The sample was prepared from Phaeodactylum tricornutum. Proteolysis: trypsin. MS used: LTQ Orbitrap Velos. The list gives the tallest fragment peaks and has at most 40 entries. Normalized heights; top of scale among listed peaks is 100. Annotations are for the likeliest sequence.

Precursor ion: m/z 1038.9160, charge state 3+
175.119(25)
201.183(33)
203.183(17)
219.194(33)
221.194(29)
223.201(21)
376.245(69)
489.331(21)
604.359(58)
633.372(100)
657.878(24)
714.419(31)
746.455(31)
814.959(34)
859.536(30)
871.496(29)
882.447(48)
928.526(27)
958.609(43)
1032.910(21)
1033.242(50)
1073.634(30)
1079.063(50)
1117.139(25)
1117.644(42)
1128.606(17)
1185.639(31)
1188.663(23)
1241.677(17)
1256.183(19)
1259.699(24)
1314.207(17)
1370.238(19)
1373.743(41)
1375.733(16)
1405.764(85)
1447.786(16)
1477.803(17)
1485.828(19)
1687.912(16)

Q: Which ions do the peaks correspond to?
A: 175.12: y_1; 376.25: b_1; 489.33: b_2; 604.36: b_3; 633.37: y_5; 657.88: b_6++; 714.42: b_7++; 746.46: y_6; 814.96: b_9++; 859.54: y_7; 871.50: b_10++; 882.45: b_5; 928.53: b_11++; 958.61: y_8; 1032.91: precursor-H2O+++; 1033.24: precursor-NH3+++; 1073.63: y_9; 1079.06: b_14++; 1117.14: y_17++; 1117.64: y_17++ isotope; 1128.61: b_15++; 1188.66: y_10; 1241.68: b_17++; 1256.18: y_19++; 1259.70: y_11; 1370.24: y_21++; 1373.74: y_12; 1405.76: b_20-NH3++; 1687.91: y_15

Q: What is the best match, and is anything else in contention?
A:
1) (+304.21)-ALDYDK(+304.21)LSNLNADDVLLPTFLR	very strong

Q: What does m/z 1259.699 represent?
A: That peak, m/z 1259.699, is y_11: the last 11 residues (ADDVLLPTFLR), charge 1+.

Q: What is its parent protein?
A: 4-(cytidine 5'-diphospho)-2-C-methyl-D-erythritol kinase (CMK, B7FUR0), residues 243 to 264.

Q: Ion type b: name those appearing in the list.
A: b1, b2, b3, b5, b6, b7, b9, b10, b11, b14, b15 and b17.

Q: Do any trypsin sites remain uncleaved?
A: 1; cleavage was missed after K6.